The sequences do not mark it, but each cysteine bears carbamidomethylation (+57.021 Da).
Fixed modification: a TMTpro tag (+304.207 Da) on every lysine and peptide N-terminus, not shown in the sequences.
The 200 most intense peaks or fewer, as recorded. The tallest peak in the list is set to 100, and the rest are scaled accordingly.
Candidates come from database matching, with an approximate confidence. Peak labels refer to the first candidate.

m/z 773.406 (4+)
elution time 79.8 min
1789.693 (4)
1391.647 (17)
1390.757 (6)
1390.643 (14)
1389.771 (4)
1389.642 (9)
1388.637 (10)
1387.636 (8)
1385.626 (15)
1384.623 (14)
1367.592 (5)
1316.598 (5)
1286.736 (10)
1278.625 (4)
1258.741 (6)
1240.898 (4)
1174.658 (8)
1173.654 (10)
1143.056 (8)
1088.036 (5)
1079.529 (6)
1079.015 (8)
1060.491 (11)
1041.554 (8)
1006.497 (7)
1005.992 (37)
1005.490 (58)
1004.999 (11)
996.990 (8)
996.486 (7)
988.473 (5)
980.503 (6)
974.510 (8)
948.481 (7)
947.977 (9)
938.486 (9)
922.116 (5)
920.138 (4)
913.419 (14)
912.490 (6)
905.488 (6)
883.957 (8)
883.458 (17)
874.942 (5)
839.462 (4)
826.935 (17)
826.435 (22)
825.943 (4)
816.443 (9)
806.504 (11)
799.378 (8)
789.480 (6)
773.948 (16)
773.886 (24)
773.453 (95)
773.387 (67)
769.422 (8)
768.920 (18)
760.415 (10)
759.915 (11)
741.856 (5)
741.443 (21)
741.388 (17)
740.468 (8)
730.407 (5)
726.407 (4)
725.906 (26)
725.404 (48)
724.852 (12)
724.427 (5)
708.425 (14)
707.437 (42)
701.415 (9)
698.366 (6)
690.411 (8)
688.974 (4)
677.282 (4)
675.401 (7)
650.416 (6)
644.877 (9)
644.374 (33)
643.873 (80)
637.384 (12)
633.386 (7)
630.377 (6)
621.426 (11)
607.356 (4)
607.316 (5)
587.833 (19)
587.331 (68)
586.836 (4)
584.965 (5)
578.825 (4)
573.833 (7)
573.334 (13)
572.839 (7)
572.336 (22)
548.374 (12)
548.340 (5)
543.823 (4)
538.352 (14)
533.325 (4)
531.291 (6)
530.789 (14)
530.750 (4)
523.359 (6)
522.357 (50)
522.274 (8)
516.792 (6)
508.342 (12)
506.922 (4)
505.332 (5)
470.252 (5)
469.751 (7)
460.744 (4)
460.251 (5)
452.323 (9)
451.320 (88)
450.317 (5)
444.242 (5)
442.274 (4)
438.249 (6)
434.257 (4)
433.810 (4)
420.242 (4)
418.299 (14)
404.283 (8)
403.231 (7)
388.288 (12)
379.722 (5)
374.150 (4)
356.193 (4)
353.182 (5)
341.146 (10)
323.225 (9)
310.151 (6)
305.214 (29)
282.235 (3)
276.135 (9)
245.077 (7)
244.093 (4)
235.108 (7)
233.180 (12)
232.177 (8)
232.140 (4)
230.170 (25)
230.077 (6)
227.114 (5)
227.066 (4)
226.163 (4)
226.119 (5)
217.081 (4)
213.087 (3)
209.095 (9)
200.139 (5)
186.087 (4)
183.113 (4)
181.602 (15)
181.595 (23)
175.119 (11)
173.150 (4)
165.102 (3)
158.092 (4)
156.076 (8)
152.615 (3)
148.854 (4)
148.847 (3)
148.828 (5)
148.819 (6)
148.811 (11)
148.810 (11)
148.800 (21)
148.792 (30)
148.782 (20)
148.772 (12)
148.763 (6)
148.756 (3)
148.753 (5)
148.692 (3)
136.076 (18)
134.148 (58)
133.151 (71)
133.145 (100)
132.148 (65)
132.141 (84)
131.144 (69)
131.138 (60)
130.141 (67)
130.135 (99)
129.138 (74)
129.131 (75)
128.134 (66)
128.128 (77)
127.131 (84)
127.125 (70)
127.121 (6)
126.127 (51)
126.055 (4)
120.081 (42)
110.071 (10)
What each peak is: {"451.320": "y1", "226.163": "y1^2+", "522.357": "y2", "650.416": "y3", "707.437": "y4", "806.504": "y5", "438.249": "b5^2+", "530.789": "b7^2+", "1173.654": "b8", "587.331": "b8^2+", "1286.736": "b9", "643.873": "b9^2+", "725.404": "b10^2+", "768.920": "b11^2+", "826.435": "b12^2+", "883.458": "b13^2+", "947.977": "b14^2+", "1005.490": "b15^2+", "1079.015": "b16^2+", "1143.056": "b17^2+", "505.332": "y2-NH3", "633.386": "y3-NH3", "690.411": "y4-NH3", "789.480": "y5-NH3", "522.274": "b7-NH3^2+", "759.915": "b11-H2O^2+", "874.942": "b13-NH3^2+", "996.486": "b15-H2O^2+", "1258.741": "a9", "158.092": "int(NA-CO)", "186.087": "int(NA)", "217.081": "int(ED-CO)", "227.066": "int(ED-H2O)", "230.077": "int(N[Deamidated]N)", "244.093": "int(EN)", "245.077": "int(ED)", "276.135": "int(FQ)", "341.146": "int(PEN)", "356.193": "int(VGQA)", "120.081": "immonium F", "136.076": "immonium Y", "305.214": "whole tag", "126.127": "tag reporter", "127.121": "tag reporter", "127.125": "tag reporter", "127.131": "tag reporter", "128.128": "tag reporter", "128.134": "tag reporter", "129.131": "tag reporter", "129.138": "tag reporter", "130.135": "tag reporter", "130.141": "tag reporter", "131.138": "tag reporter", "131.144": "tag reporter", "132.141": "tag reporter", "132.148": "tag reporter", "133.145": "tag reporter", "133.151": "tag reporter", "134.148": "tag reporter", "452.323": "y1 isotope", "523.359": "y2 isotope", "531.291": "b7^2+ isotope", "587.833": "b8^2+ isotope", "644.374": "b9^2+ isotope", "644.877": "b9^2+ 2nd isotope", "725.906": "b10^2+ isotope", "726.407": "b10^2+ 2nd isotope", "760.415": "b11-H2O^2+ isotope", "769.422": "b11^2+ isotope", "826.935": "b12^2+ isotope", "883.957": "b13^2+ isotope", "948.481": "b14^2+ isotope", "996.990": "b15-H2O^2+ isotope", "1005.992": "b15^2+ isotope", "1006.497": "b15^2+ 2nd isotope", "1079.529": "b16^2+ isotope", "1174.658": "b8 isotope"}
Match: TSRPENAIIYSN[Deamidated]NEDFQVGQAK (highly likely); or TSRPENAIIYSNN[Deamidated]EDFQVGQAK (less likely)
Positional isomers that this scan does not fully resolve.
Calculated mass: 3089.5915 Da; Share of listed intensity explained: 65%; Bond coverage: 16 of 21; Protein match: Transketolase (Tkt, P40142); Species: Mus musculus

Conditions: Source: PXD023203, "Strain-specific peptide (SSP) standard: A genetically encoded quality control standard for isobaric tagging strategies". The analysed material came from Mus musculus. Sample conditions: material: liver; mixed channels: liver from 8 mouse strains (129S1/SvImJ, A/J, C57BL/6J, CAST/EiJ, NOD/ShiLtJ, NZO/HlLtJ, PWK/PhJ, WSB/EiJ). enzyme=trypsin. These are HCD spectra acquired on Orbitrap Eclipse.